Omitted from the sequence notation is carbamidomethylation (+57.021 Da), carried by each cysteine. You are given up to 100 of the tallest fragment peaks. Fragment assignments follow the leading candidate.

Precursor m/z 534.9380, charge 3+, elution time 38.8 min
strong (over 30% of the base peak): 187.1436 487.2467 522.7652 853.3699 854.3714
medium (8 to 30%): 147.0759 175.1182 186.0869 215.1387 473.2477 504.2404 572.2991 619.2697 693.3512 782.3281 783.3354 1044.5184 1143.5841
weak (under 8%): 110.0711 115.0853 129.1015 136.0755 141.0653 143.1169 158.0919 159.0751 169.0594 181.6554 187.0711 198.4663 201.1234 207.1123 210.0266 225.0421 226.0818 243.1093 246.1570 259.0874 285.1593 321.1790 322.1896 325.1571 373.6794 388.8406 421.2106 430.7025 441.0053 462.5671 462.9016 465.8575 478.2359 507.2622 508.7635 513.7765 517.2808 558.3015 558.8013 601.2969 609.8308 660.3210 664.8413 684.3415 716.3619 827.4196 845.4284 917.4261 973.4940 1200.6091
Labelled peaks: y_2 +AG at 147.08 | b_3 +ALH at 322.19 | b_7^2 at 373.68 | b_8 +V at 845.43 | b_9 +Q at 973.49 | b_9^2 at 487.25 | b_10 +A at 1044.52 | b_10^2 at 522.77 | b_11 +V at 1143.58 | b_11^2 at 572.30 | b_12 +G at 1200.61 | b_13^2 +Q at 664.84 | b_14^2 +G at 693.35 | b_8-18 at 827.42 | b_9-18^2 at 478.24 | b_14-18^2 at 684.34 | int(GQG) at 243.11 | imm(H) at 110.07
Best hit: ALHEHASVQAVGQGAAG
ID confidence: 99%
Next best: none in contention
Modifications: none | Chemical formula: C67H107N23O23 | Calculated monoisotopic mass: 1601.7910 Da | Precursor error: +0.7 ppm | Bond coverage: 10 of 16 | From protein: Probable arylsulfatase AtsB (Aryl-sulfate sulphohydrolase) (Sulfatase) (atsB, O65931) | Protein positions: 954-970 | Residues whose order the peaks leave open: A1-H3, E4-S7, A16-G17
Probable second peptide in the scan: TIAYDEEAR (2+), giving y_1 at 175.12 | b_2 at 215.14 | y_2 at 246.16 | y_4 at 504.24 | y_5 at 619.27 | y_6 at 782.33 | y_7 at 853.37

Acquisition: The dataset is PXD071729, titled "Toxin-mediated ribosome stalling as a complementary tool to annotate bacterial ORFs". Sample source (organism): Mycobacterium tuberculosis H37Rv. Digestion: trypsin. The measurements were made on Orbitrap Eclipse.